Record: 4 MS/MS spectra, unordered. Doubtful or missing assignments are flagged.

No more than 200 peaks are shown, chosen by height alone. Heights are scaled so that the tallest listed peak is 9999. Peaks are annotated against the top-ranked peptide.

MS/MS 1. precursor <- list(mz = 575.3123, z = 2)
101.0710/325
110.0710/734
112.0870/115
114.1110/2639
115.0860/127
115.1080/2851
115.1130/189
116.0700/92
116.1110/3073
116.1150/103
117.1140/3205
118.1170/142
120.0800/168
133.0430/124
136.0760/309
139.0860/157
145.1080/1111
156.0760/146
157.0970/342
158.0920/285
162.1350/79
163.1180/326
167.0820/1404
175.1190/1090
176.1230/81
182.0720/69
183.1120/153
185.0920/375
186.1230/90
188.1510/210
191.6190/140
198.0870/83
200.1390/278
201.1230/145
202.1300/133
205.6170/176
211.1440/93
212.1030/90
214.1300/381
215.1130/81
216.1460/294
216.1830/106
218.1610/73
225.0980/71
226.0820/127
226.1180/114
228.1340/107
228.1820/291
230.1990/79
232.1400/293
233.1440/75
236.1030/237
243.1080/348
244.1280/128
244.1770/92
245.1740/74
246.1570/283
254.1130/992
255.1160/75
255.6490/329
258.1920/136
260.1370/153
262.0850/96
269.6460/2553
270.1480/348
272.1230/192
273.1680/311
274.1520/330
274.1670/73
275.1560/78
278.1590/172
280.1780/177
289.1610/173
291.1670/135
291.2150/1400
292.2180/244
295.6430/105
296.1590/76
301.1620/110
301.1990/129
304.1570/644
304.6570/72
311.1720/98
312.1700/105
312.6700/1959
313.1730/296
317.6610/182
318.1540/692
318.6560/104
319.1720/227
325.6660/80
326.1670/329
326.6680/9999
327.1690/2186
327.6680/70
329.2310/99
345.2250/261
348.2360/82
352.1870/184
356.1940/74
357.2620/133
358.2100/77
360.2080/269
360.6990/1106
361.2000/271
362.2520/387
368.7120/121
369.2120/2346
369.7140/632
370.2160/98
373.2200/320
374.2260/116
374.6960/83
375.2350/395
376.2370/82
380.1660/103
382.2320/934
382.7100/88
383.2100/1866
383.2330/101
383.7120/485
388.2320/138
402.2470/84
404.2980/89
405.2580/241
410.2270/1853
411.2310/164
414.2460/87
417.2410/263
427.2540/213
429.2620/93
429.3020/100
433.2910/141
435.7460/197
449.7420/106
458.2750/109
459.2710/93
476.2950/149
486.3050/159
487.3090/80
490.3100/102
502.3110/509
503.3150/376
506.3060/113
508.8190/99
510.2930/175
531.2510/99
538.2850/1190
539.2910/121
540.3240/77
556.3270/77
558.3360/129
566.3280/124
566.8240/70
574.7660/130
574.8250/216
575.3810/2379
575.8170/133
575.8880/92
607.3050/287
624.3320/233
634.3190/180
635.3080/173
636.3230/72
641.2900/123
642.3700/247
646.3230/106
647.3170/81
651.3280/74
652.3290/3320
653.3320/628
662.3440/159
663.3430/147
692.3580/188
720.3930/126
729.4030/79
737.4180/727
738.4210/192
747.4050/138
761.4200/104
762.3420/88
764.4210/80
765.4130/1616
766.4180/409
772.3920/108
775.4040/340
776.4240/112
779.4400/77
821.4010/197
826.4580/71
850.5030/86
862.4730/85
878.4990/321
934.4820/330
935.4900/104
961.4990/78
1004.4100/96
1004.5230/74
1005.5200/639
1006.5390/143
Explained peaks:
y1 +R: 175.1190
y3 +VT: 375.2350
y5++ +TD: 296.1590
y6 +T: 692.3580
y7 +E: 821.4010
y8 +I: 934.4820
b1 +(itraq4)-A: 216.1460
b2 +I: 329.2310
b3 +E: 458.2750
y1-NH3: 158.0920
y3-NH3: 358.2100
a1: 188.1510
imm. R-NH3: 112.0870
whole tag: 145.1080
reporter ion: 114.1110
reporter ion: 115.1080
reporter ion: 115.1130
reporter ion: 116.1110
reporter ion: 116.1150
reporter ion: 117.1140
reporter ion 13C: 118.1170
y1 13C: 176.1230
y3 13C: 376.2370
y8 13C: 935.4900
Ranked matches:
* (itraq4)-AIETTDVTR - 90%
Theoretical neutral mass: 1148.6159 Da
Error: -5.1 ppm

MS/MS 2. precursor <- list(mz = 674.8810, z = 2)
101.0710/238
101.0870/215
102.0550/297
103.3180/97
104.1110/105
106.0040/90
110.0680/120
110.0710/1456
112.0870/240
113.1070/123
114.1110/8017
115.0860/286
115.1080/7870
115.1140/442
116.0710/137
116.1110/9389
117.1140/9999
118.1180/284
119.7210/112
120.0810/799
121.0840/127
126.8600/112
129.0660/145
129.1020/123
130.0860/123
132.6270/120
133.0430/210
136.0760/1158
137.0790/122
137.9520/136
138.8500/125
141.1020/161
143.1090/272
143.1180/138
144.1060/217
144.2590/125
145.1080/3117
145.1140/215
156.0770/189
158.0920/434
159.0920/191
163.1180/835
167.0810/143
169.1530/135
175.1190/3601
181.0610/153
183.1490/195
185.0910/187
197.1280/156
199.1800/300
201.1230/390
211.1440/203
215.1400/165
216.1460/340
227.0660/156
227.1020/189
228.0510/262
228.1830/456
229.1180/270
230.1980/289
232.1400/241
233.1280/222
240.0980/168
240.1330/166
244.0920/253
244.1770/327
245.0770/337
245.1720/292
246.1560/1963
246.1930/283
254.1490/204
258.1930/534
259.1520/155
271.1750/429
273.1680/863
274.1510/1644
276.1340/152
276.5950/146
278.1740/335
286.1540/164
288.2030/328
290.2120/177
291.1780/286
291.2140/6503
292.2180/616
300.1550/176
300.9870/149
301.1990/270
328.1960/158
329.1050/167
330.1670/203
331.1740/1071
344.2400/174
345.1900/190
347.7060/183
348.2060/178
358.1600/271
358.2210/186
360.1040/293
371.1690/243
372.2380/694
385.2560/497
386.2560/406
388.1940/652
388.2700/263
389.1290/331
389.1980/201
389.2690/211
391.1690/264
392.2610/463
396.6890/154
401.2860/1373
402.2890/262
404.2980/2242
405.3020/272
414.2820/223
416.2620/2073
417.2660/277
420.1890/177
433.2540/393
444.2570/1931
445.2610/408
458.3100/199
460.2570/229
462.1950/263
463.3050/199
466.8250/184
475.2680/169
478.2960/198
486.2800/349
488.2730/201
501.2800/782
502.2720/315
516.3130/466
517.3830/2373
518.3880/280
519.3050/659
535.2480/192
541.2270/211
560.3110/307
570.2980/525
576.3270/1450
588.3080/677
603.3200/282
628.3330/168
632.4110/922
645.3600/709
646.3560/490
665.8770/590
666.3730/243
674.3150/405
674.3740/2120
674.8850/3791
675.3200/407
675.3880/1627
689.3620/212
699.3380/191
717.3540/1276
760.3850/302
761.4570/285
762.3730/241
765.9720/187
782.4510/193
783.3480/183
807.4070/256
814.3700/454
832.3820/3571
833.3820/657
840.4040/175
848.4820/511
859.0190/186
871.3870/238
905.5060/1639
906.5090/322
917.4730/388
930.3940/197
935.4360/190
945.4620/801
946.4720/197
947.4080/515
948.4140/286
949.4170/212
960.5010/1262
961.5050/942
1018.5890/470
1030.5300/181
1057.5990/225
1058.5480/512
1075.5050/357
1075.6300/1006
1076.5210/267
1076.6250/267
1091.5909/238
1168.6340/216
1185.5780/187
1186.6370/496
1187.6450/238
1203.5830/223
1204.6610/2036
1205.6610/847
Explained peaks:
y1 +K(itraq4): 291.2140
y2 +L: 404.2980
y3 +L: 517.3830
y4 +D: 632.4110
y5 +E: 761.4570
y6 +S: 848.4820
y7 +G: 905.5060
y8 +L: 1018.5890
b1 +(itraq4)-E: 274.1510
b2 +G: 331.1740
b3 +L: 444.2570
b4 +G: 501.2800
b5 +S: 588.3080
b6 +E: 717.3540
b7 +D: 832.3820
b8 +L: 945.4620
b9 +L: 1058.5480
y9-H2O: 1057.5990
b5-H2O: 570.2980
b6-H2O: 699.3380
b7-H2O: 814.3700
a1: 246.1560
a3: 416.2620
a6: 689.3620
a8: 917.4730
prec-H2O++: 665.8770
prec++: 674.8850
int DL-CO: 201.1230
int ED-H2O: 227.0660
int DL: 229.1180
int ED: 245.0770
int EDL: 358.1600
int GSED: 389.1290
imm. E: 102.0550
whole tag: 145.1080
reporter ion: 114.1110
reporter ion: 115.1080
reporter ion: 115.1140
reporter ion: 116.1110
reporter ion: 117.1140
reporter ion 13C: 118.1180
y1 13C: 292.2180
y2 13C: 405.3020
a3 13C: 417.2660
b3 13C: 445.2610
y3 13C: 518.3880
prec-H2O++ 13C: 666.3730
prec++ 13C: 675.3880
b7 13C: 833.3820
y7 13C: 906.5090
b8 13C: 946.4720
Ranked matches:
* (itraq4)-EGLGSEDLLK(itraq4) - 99%
Theoretical neutral mass: 1347.7489 Da
Error: -1.1 ppm

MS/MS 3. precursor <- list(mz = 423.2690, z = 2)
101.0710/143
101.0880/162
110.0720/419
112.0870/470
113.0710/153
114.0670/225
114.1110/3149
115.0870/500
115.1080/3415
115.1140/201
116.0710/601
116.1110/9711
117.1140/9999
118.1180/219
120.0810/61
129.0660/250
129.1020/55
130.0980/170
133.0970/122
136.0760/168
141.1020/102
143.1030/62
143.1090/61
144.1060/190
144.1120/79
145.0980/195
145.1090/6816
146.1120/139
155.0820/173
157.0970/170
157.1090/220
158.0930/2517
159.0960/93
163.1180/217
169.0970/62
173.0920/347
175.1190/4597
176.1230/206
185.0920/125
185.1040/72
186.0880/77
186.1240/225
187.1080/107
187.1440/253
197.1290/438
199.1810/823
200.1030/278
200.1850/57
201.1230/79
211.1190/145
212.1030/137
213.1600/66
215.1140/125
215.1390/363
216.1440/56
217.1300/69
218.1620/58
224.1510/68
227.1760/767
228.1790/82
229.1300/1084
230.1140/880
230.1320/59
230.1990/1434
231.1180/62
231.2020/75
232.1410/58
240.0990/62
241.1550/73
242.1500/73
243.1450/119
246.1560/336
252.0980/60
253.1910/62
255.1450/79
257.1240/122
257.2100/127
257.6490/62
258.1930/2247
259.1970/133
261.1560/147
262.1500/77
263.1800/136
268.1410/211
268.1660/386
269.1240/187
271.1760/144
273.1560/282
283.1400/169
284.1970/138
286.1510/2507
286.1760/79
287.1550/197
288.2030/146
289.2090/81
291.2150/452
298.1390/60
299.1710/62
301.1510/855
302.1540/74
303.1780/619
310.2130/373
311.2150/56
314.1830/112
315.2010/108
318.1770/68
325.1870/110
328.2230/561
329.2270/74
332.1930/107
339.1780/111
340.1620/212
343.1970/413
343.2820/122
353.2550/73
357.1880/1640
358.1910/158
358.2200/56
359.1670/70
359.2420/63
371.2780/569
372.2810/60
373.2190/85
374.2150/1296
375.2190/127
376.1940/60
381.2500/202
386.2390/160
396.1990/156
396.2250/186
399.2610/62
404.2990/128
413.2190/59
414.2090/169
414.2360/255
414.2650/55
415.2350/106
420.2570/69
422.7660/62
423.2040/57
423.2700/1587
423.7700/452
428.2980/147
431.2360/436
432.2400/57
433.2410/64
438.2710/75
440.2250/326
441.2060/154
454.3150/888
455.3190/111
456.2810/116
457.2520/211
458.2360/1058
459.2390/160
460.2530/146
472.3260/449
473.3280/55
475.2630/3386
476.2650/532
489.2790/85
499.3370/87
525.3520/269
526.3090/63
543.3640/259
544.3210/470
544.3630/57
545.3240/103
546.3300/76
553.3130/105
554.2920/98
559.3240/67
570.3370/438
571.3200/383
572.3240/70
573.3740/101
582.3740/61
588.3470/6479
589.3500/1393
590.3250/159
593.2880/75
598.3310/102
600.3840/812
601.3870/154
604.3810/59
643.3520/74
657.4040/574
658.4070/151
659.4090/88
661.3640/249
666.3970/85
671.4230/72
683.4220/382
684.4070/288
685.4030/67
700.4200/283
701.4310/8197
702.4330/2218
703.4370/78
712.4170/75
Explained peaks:
y1 +R: 175.1190
y2 +A: 246.1560
y3 +G: 303.1780
y4 +A: 374.2150
y5 +T: 475.2630
y6 +L: 588.3470
b1 +(itraq4)-L: 258.1930
b2 +L: 371.2780
b3 +T: 472.3260
b4 +A: 543.3640
b5 +G: 600.3840
b6 +A: 671.4230
y1-H2O: 157.1090
y1-NH3: 158.0930
y2-NH3: 229.1300
y3-NH3: 286.1510
y4-NH3: 357.1880
y5-H2O: 457.2520
y5-NH3: 458.2360
y6-H2O: 570.3370
y6-NH3: 571.3200
b3-H2O: 454.3150
b4-H2O: 525.3520
b5-H2O: 582.3740
a1: 230.1990
a2: 343.2820
prec-H2O++: 414.2650
prec++: 423.2700
int AG-CO: 101.0710
int AG: 129.0660
int TA-CO: 145.0980
int TA-H2O: 155.0820
int TA: 173.0920
int LT-CO: 187.1440
int LT-H2O: 197.1290
int AGA: 200.1030
int TAG-H2O: 212.1030
int LT: 215.1390
int TAG: 230.1140
int LTA-H2O: 268.1660
int LTA: 286.1760
int TAGA: 301.1510
int LTAG: 343.1970
imm. R-NH3: 112.0870
whole tag: 145.1090
reporter ion: 114.1110
reporter ion: 115.1080
reporter ion: 115.1140
reporter ion: 116.1110
reporter ion: 117.1140
reporter ion 13C: 118.1180
whole tag 13C: 146.1120
y1-NH3 13C: 159.0960
y1 13C: 176.1230
int LT 13C: 216.1440
y2-NH3 13C: 230.1320
int TAG 13C: 231.1180
a1 13C: 231.2020
b1 13C: 259.1970
y3-NH3 13C: 287.1550
int TAGA 13C: 302.1540
y4-NH3 13C: 358.1910
b2 13C: 372.2810
y4 13C: 375.2190
prec++ 13C: 423.7700
b3-H2O 13C: 455.3190
y5-NH3 13C: 459.2390
b3 13C: 473.3280
y5 13C: 476.2650
b4 13C: 544.3630
y6-NH3 13C: 572.3240
y6 13C: 589.3500
b5 13C: 601.3870
Ranked matches:
* (itraq4)-LLTAGAR - 70%
* (itraq4)-LTLAGAR - 5%
* something else - 25%
Two adjacent residues could be the other way round.

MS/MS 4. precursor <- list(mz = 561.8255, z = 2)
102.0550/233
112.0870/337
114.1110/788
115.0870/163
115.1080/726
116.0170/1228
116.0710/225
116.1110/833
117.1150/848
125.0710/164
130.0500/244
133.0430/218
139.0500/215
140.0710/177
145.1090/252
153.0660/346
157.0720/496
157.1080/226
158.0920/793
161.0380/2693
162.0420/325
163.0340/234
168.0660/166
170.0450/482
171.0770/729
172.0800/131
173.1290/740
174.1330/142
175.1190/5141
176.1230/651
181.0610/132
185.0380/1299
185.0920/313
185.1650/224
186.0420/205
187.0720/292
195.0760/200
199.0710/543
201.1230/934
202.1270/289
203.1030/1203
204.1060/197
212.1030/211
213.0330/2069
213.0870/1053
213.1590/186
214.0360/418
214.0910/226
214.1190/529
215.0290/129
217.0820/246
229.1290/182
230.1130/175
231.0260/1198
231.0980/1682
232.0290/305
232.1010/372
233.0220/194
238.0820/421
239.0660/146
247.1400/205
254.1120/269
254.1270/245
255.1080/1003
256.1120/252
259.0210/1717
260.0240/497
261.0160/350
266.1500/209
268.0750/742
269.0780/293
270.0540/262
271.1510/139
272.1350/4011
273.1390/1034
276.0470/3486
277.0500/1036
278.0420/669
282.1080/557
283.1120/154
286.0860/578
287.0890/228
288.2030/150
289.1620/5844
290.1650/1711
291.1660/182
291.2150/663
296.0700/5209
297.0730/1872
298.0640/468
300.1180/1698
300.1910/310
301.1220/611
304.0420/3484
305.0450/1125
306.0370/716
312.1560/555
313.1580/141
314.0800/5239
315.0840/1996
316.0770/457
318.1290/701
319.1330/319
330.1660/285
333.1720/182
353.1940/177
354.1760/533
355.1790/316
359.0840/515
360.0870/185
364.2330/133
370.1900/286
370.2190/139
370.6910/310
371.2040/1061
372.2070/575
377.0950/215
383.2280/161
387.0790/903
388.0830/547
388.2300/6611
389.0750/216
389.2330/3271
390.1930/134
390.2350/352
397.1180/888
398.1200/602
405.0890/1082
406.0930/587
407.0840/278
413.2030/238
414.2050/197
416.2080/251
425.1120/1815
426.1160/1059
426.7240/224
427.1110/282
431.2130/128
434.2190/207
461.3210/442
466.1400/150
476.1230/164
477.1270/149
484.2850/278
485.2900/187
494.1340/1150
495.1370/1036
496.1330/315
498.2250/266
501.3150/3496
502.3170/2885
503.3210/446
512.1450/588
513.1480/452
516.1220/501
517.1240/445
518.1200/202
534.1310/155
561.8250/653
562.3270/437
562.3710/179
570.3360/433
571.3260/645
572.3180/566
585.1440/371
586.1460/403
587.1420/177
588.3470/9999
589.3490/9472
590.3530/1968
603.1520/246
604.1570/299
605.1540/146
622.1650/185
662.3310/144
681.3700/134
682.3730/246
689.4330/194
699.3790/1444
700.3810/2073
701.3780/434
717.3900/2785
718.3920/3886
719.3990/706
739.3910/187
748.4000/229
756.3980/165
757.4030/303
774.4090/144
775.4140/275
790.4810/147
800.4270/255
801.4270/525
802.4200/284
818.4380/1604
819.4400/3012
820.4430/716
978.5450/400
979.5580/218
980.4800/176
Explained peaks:
y1 +K(itraq4): 291.2150
y3 +GL: 461.3210
y5 +VE: 689.4330
y6 +T: 790.4810
b2 +(itraq4)-GM: 333.1720
b3 +T: 434.2190
b5 +VE: 662.3310
b3-H2O: 416.2080
prec++: 561.8250
imm. E: 102.0550
whole tag: 145.1090
reporter ion: 114.1110
reporter ion: 115.1080
reporter ion: 116.1110
reporter ion: 117.1150
prec++ 13C: 562.3270
Ranked matches:
* (itraq4)-GMTVEGLK(itraq4) - 40%
* (itraq4)-LFTDLVNR with an M+1 precursor - 30%
* something else - 30%
More than one peptide fits the precursor and some of the fragments.

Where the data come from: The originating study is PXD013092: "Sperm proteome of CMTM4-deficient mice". Sampled organism(s): Mus musculus. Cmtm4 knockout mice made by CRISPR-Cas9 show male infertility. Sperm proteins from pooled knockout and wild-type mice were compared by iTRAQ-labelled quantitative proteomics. Recorded for this sample: material: sperm; itraq mix: Cmtm4 knockout and wild type. The protease used was trypsin. Note that the instrument was Q Exactive.